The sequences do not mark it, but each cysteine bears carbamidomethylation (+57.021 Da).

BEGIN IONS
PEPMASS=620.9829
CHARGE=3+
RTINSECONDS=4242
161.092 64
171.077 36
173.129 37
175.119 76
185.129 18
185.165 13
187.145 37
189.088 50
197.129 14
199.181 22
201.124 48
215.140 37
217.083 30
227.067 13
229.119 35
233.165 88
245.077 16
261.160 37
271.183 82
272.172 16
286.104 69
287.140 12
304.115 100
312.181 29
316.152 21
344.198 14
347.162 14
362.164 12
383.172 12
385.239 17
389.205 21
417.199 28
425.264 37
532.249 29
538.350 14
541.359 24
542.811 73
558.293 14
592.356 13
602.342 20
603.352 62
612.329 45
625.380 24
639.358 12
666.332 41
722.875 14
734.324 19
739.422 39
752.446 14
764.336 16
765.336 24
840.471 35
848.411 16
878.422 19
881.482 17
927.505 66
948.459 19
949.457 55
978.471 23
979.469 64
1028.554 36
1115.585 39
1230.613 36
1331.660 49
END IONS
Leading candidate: TSDLITDSTSTNSILHR
Confidence: 0.99
PTMs: none; Molecular formula: C76H129N23O31; Error: +2.4 ppm; Share of listed intensity explained: 55%; Bonds covered: 15 of 16; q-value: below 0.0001
Peak identities: b3 at 304.12; y1 at 175.12; b3-H2O at 286.10; y8 at 927.51; a2 at 161.09; b2 at 189.09; y12 at 1331.66; internal-SI at 201.12; y12 2+ at 666.33; y6 at 739.42; y10 at 1115.59; y3 at 425.26; internal-IT-CO at 187.15; internal-IT at 215.14; internal-SI-CO at 173.13; b2-H2O at 171.08; y9 at 1028.55; y11 at 1230.61; internal-DL at 229.12; y7 at 840.47; internal-TD at 217.08; y2 at 312.18; b4 at 417.20; y5 at 625.38; a4 at 389.21; internal-SDL at 316.15; y4 at 538.35; y10 2+ at 558.29; internal-IT-H2O at 197.13; y13 2+ at 722.88

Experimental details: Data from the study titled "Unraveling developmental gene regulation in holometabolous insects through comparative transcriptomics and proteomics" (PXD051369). Taxon: Bombyx mori. Sample conditions: material: whole animal; time: pupa, day 3 post-pupation; stage: pupa. Enzymatic digestion was performed using trypsin. Fragmentation by HCD; spectra measured on Orbitrap Exploris 480.